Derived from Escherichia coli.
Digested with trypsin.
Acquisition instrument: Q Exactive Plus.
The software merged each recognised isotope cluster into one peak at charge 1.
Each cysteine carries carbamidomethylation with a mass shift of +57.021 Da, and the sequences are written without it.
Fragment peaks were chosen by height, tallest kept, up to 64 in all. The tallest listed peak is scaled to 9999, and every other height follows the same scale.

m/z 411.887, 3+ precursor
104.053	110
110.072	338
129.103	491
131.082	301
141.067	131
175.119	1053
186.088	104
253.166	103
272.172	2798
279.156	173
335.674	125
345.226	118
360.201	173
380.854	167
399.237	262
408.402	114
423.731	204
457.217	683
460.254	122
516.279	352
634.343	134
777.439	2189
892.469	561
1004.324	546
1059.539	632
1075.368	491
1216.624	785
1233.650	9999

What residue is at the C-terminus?
The residue is arginine (R).

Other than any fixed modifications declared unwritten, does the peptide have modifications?
Yes, deamidation on N4.

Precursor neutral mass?
1232.639 Da = 3 × (m/z − 1.00728).

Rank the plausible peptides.
NARN[Deamidated]GRFIER
Estimated probability: 99%

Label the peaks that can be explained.
m/z 175.119: y1
m/z 186.088: b2
m/z 335.674: b6++
m/z 399.237: y3-H2O
m/z 457.217: b4
m/z 516.279: y8-NH3++
m/z 777.439: y6
m/z 892.469: y7
m/z 1059.539: b9
m/z 1233.650: precursor

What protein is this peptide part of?
Small ribosomal subunit protein bS16 (rpsP, P0A7T5), residues 26 to 35.